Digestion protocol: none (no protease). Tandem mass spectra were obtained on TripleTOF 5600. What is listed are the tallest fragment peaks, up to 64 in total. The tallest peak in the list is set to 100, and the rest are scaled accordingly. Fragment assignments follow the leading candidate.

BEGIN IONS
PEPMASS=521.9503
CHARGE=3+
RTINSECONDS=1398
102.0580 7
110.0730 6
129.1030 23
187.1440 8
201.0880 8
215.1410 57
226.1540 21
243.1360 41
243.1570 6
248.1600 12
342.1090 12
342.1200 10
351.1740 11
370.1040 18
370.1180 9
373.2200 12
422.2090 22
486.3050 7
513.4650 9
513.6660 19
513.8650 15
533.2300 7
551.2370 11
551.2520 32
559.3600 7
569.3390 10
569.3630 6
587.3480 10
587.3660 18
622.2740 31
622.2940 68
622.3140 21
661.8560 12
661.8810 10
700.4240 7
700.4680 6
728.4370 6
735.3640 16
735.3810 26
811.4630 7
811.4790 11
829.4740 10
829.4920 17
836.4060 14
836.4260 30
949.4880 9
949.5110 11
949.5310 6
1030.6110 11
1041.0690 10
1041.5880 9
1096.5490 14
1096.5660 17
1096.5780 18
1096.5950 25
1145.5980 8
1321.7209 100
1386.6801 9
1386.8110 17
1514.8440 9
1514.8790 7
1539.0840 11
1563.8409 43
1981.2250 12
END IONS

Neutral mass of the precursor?
Result 1562.829 Da; calc: (m/z − 1.00728) × 3.

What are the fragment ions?
1321.7209 y12
622.2940 y6
215.1410 a2
243.1360 b2
551.2520 y5
836.4260 y8
129.1030 y1-H2O
422.2090 y4
226.1540 int PK
1096.5660 y10
735.3640 y7
248.1600 y2
351.1740 y3
949.5110 y9
811.4790 b7-H2O
829.4740 b7
201.0880 int AE
533.2300 y5-H2O
728.4370 b6

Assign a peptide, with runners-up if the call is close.
#1 LEPKFITLAEACTK [0.99]

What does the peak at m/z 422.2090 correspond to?
mz=422.2090; ion=y4; description=the last 4 residues (ACTK), charge 1+

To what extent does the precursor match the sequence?
Against the calculated m/z of 521.9532, the error is -5.6 ppm.

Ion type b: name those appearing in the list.
b2, b6 and b7.

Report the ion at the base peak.
That peak, m/z 1321.7209, is y12: the last 12 residues (PKFITLAEACTK), charge 1+.